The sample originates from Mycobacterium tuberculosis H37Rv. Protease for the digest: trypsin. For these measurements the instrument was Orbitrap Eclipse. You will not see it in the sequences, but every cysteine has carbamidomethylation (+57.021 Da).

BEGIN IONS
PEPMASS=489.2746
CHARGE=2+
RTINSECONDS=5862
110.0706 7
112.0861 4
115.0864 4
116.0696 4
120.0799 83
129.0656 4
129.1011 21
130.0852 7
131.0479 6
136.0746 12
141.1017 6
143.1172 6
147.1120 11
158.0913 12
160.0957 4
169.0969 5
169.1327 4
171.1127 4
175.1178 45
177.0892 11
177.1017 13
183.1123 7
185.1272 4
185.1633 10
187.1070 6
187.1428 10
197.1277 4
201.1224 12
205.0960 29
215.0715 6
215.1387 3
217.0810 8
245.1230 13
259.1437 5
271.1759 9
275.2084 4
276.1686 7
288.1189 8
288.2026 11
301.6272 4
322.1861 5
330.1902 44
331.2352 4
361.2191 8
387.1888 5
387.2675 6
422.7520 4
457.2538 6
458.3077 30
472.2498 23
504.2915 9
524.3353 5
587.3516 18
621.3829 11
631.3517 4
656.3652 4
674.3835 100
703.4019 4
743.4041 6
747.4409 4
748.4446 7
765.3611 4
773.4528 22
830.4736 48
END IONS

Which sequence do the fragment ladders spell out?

With m/z 489.2746 and charge 2+, the precursor has a neutral mass of 976.535 Da.

y series from the C-terminal end, starting value H2O + H+ (19.018):
y1 175.1178: +156.1000 = R
y2 288.2026: +113.0848 = L/I
y3 387.2675: +99.0649 = V
y4 458.3077: +71.0402 = A
y5 587.3516: +129.0439 = E
y6 674.3835: +87.0319 = S
y7 773.4528: +99.0693 = V
y8 830.4736: +57.0208 = G
Last y ion to whole peptide (MH+): 147.07 = F

For the matched peptide, FGVSEAVLR, the calculated mass is 976.534 Da. The mass differences alone cannot distinguish L from I.

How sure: 0.99
Assigned peaks: immonium R-17 at 112.09, immonium F at 120.08, int(AV-28) at 143.12, y1-17 at 158.09, int(VS-18) at 169.10, int(AV) at 171.11, y1 at 175.12, a2 at 177.10, int(VS) at 187.11, b2 at 205.10, int(SE) at 217.08, y2-17 at 271.18, a3 at 276.17, int(SEA) at 288.12, y2 at 288.20, int(VSEA) at 387.19, y3 at 387.27, y4 at 458.31, y5 at 587.35, y6-18 at 656.37, y6 at 674.38, y7 at 773.45, y8 at 830.47